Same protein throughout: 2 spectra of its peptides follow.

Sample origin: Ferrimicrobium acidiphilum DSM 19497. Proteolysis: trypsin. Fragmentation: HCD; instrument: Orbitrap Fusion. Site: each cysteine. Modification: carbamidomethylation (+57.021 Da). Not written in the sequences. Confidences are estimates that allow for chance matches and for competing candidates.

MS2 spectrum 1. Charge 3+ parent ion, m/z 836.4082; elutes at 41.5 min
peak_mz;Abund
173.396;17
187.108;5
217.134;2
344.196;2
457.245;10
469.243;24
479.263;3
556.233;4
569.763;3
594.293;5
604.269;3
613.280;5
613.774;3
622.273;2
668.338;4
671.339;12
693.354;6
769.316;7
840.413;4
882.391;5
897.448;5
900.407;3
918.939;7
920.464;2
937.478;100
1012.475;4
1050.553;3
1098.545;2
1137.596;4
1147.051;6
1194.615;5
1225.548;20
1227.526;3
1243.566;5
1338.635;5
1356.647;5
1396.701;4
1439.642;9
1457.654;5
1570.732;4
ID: DVPPYVPNTQDSGSIPFVDFANK - 99%
Assignments: 187.108: a2 | 344.196: internal-PFV | 457.245: internal-VPPY | 469.243: y8^2 | 479.263: y4 | 556.233: internal-PNTQD | 594.293: y5 | 668.338: internal-PPYVPN | 671.339: b6 | 693.354: y6 | 840.413: y7 | 918.939: y17^2 | 920.464: y8-NH3 | 937.478: y8 | 1050.553: y9 | 1098.545: y20^2 | 1137.596: y10 | 1147.051: y21^2 | 1194.615: y11 | 1396.701: y13 | 1439.642: b14-H2O | 1457.654: b14 | 1570.732: b15

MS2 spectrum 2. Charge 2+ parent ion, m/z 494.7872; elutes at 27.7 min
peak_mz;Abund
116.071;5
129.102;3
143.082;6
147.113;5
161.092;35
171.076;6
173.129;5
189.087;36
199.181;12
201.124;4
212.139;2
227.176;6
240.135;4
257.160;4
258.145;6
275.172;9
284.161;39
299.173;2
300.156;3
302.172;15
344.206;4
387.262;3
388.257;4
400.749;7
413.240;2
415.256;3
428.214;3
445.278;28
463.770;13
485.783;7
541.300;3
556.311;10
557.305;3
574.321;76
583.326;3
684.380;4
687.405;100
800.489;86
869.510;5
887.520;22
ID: TSLIQ[Deamidated]GLQK - 99%
Assignments: 129.102: y1-H2O | 147.113: y1 | 161.092: a2 | 171.076: b2-H2O | 173.129: internal-SL-CO | 189.087: b2 | 199.181: internal-LI-CO | 201.124: internal-SL | 227.176: internal-LI | 257.160: y2-H2O | 258.145: y2-NH3 | 275.172: y2 | 284.161: b3-H2O | 299.173: internal-GLQ | 300.156: internal-IQ[Deamidated]G | 302.172: b3 | 344.206: y6^2 | 387.262: a4 | 388.257: y3 | 400.749: y7^2 | 413.240: internal-LIQ[Deamidated]G | 415.256: b4 | 428.214: internal-Q[Deamidated]GLQ | 445.278: y4 | 485.783: precursor-H2O^2 | 574.321: y5 | 687.405: y6 | 800.489: y7 | 869.510: y8-H2O | 887.520: y8

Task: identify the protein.
DUF929 domain-containing protein (FEAC_12650, A0A0D8FV04).

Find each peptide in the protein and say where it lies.
DVPPYVPNTQDSGSIPFVDFANK (187-209), TSLIQGLQK (270-278).

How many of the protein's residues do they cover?
32 of 280 residues, which is 11%.